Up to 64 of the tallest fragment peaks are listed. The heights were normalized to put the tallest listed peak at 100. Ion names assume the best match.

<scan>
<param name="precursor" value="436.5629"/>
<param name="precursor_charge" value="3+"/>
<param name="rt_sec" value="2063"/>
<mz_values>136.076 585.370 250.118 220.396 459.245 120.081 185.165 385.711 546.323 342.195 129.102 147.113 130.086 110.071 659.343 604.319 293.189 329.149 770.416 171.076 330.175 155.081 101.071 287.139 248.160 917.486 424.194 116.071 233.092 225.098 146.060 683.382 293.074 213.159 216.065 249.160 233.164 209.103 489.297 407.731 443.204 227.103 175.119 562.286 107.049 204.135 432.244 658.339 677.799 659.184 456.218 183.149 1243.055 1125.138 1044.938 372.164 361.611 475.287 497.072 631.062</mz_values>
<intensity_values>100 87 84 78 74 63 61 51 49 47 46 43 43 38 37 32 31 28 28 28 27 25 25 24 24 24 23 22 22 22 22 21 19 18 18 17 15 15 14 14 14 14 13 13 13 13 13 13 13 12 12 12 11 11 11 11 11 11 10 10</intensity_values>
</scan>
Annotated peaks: y1 +K 147.113 | y2 +T 248.160 | y4 +QV 475.287 | y5 +A 546.323 | y6 +H 683.382 | y6(2+) 342.195 | y7 +S 770.416 | y7(2+) 385.711 | y8 +F 917.486 | y8(2+) 459.245 | y1-18 129.102 | y1-17 130.086 | y2-17(2+) 116.071 | a2 250.118 | int HA 209.103 | int SH 225.098 | int FSH 372.164 | int SHAQ 424.194 | int FSHA 443.204 | Imm-Q 101.071 | Imm-H 110.071 | Imm-F 120.081 | Imm-Y 136.076
Proposed sequence: NYIFSHAQVTK
Match confidence: very strong
PTMs: none; Error: -0.1 ppm; Share of listed intensity explained: 51%; Bond coverage: 7 of 10; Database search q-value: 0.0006; Cleavage: one end was not made by the enzyme; Order not shown by the fragments: N1-I3, Q8-V9

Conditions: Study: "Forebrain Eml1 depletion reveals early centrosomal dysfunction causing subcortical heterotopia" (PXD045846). The sample originates from Mus musculus. Sample details: strain: Neuro2A; material: cells; genotype: BioID-EML1 T243A mutant; treatment: biotin; dose: 0.05 mM; extract: streptavidin pull-down of biotinylated proteins. Proteins were proteolysed with trypsin. Run on Q Exactive, fragmented with HCD.